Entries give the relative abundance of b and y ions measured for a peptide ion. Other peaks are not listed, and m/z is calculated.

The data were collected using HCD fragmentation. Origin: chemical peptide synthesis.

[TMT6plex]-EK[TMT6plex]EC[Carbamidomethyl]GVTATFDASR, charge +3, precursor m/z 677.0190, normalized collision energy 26
```
175.119 20 = y1
262.151 2 = y2
333.188 100 = y3
358.739 6 = b2 2+
359.213 6 = b1
423.260 23 = b3 2+
448.215 3 = y4
503.276 13 = b4 2+
531.786 16 = b5 2+
581.321 37 = b6 2+
595.283 5 = y5
631.844 21 = b7 2+
667.363 22 = b8 2+
696.331 8 = y6
717.887 17 = b9 2+
767.368 8 = y7
791.421 4 = b10 2+
835.922 6 = y13 2+
848.934 65 = b11 2+
868.416 14 = y8
884.453 7 = b12 2+
927.969 9 = b13 2+
967.484 3 = y9
1024.506 4 = y10
1161.634 1 = b6
1184.536 3 = y11
1313.579 1 = y12
```

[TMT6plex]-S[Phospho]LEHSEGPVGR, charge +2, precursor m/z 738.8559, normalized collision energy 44
```
175.119 94 = y1
232.140 33 = y2
331.209 4 = y3
397.169 13 = b1
419.712 4 = y8 2+
428.262 17 = y4
432.197 4 = b5 2+
485.283 100 = y5
614.326 13 = y6
639.295 7 = b3
701.358 32 = y7
838.417 35 = y8
967.459 10 = y9
1080.543 7 = y10
```

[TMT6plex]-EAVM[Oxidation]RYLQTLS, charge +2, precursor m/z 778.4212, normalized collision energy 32
```
219.134 8 = y2
320.182 5 = y3
359.213 45 = b1
416.731 9 = b5 2+
430.250 20 = b2
498.263 8 = b6 2+
529.318 19 = b3
554.805 11 = b7 2+
618.834 30 = b8 2+
669.358 70 = b9 2+
676.354 5 = b4
725.900 100 = b10 2+
880.489 5 = y7
1108.602 4 = b7
1126.593 3 = y9
1197.630 6 = y10
1337.708 12 = b9
```

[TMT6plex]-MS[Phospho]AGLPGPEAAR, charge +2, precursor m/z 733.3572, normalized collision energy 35
```
175.119 100 = y1
246.156 6 = y2
317.193 44 = y3
349.185 3 = y7 2+
361.211 46 = b1
528.209 6 = b2
543.289 8 = y5
599.246 3 = b3
600.310 6 = y6
656.268 11 = b4
697.363 94 = y7
769.352 28 = b5
810.447 10 = y8
867.468 18 = y9
923.426 4 = b7
938.505 32 = y10
```

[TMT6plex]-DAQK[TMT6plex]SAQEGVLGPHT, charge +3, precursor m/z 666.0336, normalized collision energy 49
```
120.066 1 = y1
129.066 5 = y2 2+
257.124 81 = y2
345.197 100 = b1
354.177 14 = y3
411.199 9 = y4
416.234 40 = b2
451.279 47 = b4 2+
494.795 55 = b5 2+
524.283 3 = y5
530.314 62 = b6 2+
544.293 38 = b3
594.343 71 = b7 2+
658.864 51 = b8 2+
687.375 81 = b9 2+
736.909 6 = b10 2+
901.551 5 = b4
988.583 4 = b5
1059.620 4 = b6
1187.678 1 = b7
```

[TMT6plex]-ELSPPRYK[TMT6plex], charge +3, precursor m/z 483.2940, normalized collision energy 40
```
359.213 52 = b1
376.276 33 = y1
396.750 3 = y4 2+
445.276 17 = y5 2+
455.271 12 = b6 2+
472.297 51 = b2
488.793 8 = y6 2+
539.339 47 = y2
545.335 19 = y7 2+
559.329 100 = b3
656.382 2 = b4
695.440 1 = y3
753.434 2 = b5
792.493 3 = y4
889.546 8 = y5
976.578 4 = y6
1089.662 3 = y7
```

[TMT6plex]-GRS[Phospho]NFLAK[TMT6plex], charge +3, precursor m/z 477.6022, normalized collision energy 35
```
222.150 12 = b2 2+
287.192 1 = b1
305.649 20 = b3 2+
362.671 9 = b4 2+
376.276 30 = y1
436.205 22 = b5 2+
443.293 2 = b2
447.313 100 = y2
492.747 14 = b6 2+
528.265 4 = b7 2+
560.397 39 = y3
707.465 9 = y4
821.508 9 = y5
```

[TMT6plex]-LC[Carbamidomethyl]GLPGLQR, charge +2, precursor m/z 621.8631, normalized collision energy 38
```
175.119 100 = y1
303.178 9 = y2
343.254 53 = b1
416.262 3 = y3
473.283 4 = y4
503.285 21 = b2
560.306 55 = b3
570.336 48 = y5
673.390 94 = b4
683.420 5 = y6
740.441 18 = y7
770.443 2 = b5
827.465 33 = b6
900.472 37 = y8
940.549 15 = b7
1068.607 11 = b8
```

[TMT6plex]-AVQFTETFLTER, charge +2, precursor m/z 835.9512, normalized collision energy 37
```
175.119 67 = y1
301.207 100 = b1
304.162 9 = y2
400.276 52 = b2
405.209 8 = y3
518.293 7 = y4
528.334 52 = b3
665.362 8 = y5
675.403 28 = b4
766.409 26 = y6
776.450 20 = b5
895.452 7 = y7
905.493 27 = b6
996.500 18 = y8
1006.541 27 = b7
1143.568 22 = y9
1153.609 12 = b8
1266.693 5 = b9
1271.627 24 = y10
1367.741 2 = b10
1370.695 22 = y11
1496.783 9 = b11
```

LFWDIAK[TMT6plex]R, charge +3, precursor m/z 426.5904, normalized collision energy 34
```
175.119 5 = y1
261.160 3 = b2
302.211 2 = y3 2+
358.753 35 = y4 2+
416.266 15 = y5 2+
509.306 100 = y6 2+
582.840 49 = y7 2+
```

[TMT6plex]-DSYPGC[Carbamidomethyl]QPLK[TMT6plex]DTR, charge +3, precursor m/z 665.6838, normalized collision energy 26
```
276.167 57 = y2
345.197 2 = b1
479.798 2 = y6 2+
595.292 6 = b3
700.880 4 = y10 2+
802.929 2 = b10 2+
825.927 4 = y12 2+
860.442 100 = b11 2+
910.966 2 = b12 2+
958.588 2 = y6
1037.456 2 = b7
```